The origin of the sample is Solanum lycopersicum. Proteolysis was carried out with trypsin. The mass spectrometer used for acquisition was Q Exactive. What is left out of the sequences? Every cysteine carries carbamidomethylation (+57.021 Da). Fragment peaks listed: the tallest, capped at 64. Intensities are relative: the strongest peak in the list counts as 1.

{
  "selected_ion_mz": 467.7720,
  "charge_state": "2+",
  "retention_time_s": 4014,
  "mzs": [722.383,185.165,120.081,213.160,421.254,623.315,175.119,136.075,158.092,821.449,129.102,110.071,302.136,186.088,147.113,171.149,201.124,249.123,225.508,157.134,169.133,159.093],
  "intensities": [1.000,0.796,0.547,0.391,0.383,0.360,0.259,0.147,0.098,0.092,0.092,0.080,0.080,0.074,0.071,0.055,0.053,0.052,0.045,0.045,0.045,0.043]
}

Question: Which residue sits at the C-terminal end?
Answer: Arginine [R].

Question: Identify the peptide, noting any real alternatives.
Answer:
1) LVVSDVFR	near certain

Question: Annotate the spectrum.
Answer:
F immonium	120.081
y_1-NH3	158.092
y_1	175.119
a_2	185.165
b_2	213.160
internal VSD	302.136
y_3	421.254
y_5	623.315
y_6	722.383
y_7	821.449

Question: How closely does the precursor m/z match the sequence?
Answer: +1.2 ppm, based on a calculated m/z of 467.7715.